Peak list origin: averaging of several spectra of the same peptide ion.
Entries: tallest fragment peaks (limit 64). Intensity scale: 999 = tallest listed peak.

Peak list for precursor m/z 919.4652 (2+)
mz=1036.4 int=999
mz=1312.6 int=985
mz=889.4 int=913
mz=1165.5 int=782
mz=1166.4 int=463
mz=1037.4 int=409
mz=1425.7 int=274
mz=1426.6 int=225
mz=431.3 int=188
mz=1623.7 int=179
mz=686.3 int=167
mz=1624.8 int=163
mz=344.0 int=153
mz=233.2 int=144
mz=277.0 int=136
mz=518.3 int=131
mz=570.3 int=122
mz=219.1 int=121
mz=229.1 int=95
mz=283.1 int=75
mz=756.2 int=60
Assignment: LTPTLFEFWQGQQSR
Certainty: secure, 99%
Mods: none
Monoisotopic mass: 1836.9159 Da
Intensity explained: 84%
Cleavages seen: 7 of 14
What each peak is: 518.3 y4; 889.4 y7; 1036.4 y8; 1165.5 y9; 1312.6 y10; 1425.7 y11; 1623.7 y13; 686.3 y6-NH3; 1037.4 y8 13C; 1166.4 y9 13C; 1426.6 y11 13C; 1624.8 y13 13C

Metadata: Sample species: Zea mays. Fragmentation: HCD. Fragments were measured at unit resolution, so match them within 0.5 m/z.